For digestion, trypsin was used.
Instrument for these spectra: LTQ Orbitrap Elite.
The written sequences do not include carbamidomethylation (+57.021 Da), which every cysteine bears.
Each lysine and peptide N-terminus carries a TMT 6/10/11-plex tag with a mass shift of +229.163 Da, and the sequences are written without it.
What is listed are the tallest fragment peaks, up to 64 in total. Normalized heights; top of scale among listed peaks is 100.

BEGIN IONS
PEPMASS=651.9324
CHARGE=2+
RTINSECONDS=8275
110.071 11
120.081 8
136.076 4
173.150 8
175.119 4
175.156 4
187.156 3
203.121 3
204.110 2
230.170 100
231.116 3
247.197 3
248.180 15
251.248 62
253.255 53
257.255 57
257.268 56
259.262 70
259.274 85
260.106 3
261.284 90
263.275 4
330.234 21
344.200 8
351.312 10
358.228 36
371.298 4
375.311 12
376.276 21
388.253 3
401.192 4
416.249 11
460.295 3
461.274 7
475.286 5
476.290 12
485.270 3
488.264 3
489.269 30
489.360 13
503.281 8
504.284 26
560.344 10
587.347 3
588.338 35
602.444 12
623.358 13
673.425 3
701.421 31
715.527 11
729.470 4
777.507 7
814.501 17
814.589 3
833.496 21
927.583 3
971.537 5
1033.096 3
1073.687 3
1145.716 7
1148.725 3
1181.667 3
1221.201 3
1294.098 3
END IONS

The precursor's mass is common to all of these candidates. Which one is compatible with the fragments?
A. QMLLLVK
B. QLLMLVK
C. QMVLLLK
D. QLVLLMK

C

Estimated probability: 99%
What each peak is: cleaved tag (230.170), a1 (330.234), int MVL (344.200), b1 (358.228), y1 (376.276), a2 (461.274), b2 (489.269), y2 (489.360), a3 (560.344), b3 (588.338), y3 (602.444), a4 (673.425), b4 (701.421), y4 (715.527), b5 (814.501), y5 (814.589), b6 (927.583)